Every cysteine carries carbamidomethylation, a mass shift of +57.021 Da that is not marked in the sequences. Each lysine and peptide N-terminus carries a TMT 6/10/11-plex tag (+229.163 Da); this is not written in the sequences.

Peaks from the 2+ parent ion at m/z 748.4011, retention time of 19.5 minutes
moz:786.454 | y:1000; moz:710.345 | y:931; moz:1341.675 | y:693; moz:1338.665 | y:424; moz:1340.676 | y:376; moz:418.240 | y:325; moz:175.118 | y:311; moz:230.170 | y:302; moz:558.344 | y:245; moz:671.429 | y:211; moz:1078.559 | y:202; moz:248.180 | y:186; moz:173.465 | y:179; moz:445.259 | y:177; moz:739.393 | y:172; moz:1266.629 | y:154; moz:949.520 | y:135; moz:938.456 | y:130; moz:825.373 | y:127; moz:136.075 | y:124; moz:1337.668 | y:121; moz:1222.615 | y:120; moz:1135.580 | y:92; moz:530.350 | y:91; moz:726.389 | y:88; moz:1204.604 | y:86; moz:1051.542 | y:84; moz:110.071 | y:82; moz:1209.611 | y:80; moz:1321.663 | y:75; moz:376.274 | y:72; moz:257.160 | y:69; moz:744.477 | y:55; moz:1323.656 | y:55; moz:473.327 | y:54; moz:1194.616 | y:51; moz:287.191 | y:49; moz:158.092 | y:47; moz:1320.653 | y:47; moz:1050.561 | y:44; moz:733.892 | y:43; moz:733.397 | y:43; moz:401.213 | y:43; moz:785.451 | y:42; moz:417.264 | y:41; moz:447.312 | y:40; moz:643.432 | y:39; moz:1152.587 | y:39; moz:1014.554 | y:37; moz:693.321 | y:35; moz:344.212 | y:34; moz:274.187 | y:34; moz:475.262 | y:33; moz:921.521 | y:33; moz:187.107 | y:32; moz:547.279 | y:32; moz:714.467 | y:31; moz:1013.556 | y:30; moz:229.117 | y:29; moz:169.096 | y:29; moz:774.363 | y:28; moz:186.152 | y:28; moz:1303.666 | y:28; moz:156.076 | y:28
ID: GGTIIDYEGSVR
Certainty: very high
Modifications: only the fixed ones; Calculated monoisotopic mass: 1494.7881 Da; Mass error: -0.3 ppm; Matched intensity: 65%; Bonds covered: 11 of 11; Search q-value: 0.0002; From protein: UTP--glucose-1-phosphate uridylyltransferase (CTHT_0053750, G0SBJ0); Organism: Chaetomium thermophilum; Order not shown by the fragments: none
Labelled peaks:
moz:786.454 | y:1000 | ann:b6+; moz:710.345 | y:931 | ann:y6+; moz:1341.675 | y:693 | ann:?; moz:1338.665 | y:424 | ann:?; moz:1340.676 | y:376 | ann:?; moz:418.240 | y:325 | ann:y4+; moz:175.118 | y:311 | ann:y1+; moz:230.170 | y:302 | ann:cleaved tag; moz:558.344 | y:245 | ann:b4+; moz:671.429 | y:211 | ann:b5+; moz:1078.559 | y:202 | ann:b8+; moz:248.180 | y:186 | ann:?; moz:173.465 | y:179 | ann:?; moz:445.259 | y:177 | ann:b3+; moz:739.393 | y:172 | ann:parent-H2O++; moz:1266.629 | y:154 | ann:?; moz:949.520 | y:135 | ann:b7+; moz:938.456 | y:130 | ann:y8+; moz:825.373 | y:127 | ann:y7+; moz:136.075 | y:124 | ann:Y immonium; moz:1337.668 | y:121 | ann:?; moz:1222.615 | y:120 | ann:b10+; moz:1135.580 | y:92 | ann:b9+; moz:530.350 | y:91 | ann:a4+; moz:726.389 | y:88 | ann:?; moz:1204.604 | y:86 | ann:b10-H2O+; moz:1051.542 | y:84 | ann:y9+; moz:110.071 | y:82 | ann:?; moz:1209.611 | y:80 | ann:y11+; moz:1321.663 | y:75 | ann:?; moz:376.274 | y:72 | ann:?; moz:257.160 | y:69 | ann:y2-NH3+; moz:744.477 | y:55 | ann:?; moz:1323.656 | y:55 | ann:?; moz:473.327 | y:54 | ann:?; moz:1194.616 | y:51 | ann:a10+; moz:287.191 | y:49 | ann:b1+; moz:158.092 | y:47 | ann:y1-NH3+; moz:1320.653 | y:47 | ann:?; moz:1050.561 | y:44 | ann:a8+; moz:733.892 | y:43 | ann:?; moz:733.397 | y:43 | ann:?; moz:401.213 | y:43 | ann:y4-NH3+; moz:785.451 | y:42 | ann:?; moz:417.264 | y:41 | ann:a3+; moz:447.312 | y:40 | ann:?; moz:643.432 | y:39 | ann:a5+; moz:1152.587 | y:39 | ann:y10+; moz:1014.554 | y:37 | ann:?; moz:693.321 | y:35 | ann:y6-NH3+; moz:344.212 | y:34 | ann:b2+; moz:274.187 | y:34 | ann:y2+; moz:475.262 | y:33 | ann:?; moz:921.521 | y:33 | ann:a7+; moz:187.107 | y:32 | ann:int. SV; moz:547.279 | y:32 | ann:y5+; moz:714.467 | y:31 | ann:?; moz:1013.556 | y:30 | ann:?; moz:229.117 | y:29 | ann:int. ID; moz:169.096 | y:29 | ann:int. SV-H2O; moz:774.363 | y:28 | ann:?; moz:186.152 | y:28 | ann:?; moz:1303.666 | y:28 | ann:b11-H2O+; moz:156.076 | y:28 | ann:?

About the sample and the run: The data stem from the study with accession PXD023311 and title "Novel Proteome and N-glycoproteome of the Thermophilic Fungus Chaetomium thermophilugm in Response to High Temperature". The analysed material came from Thermochaetoides thermophila. Sample details: strain: CGMCC 3.17990; material: mycelium; medium: CCM medium; time: 3 days growth; temperature: 30, 50 and 55 °C mixed in one TMT set; fraction: 10. The digestion used trypsin. Instrument: Q Exactive Plus, HCD.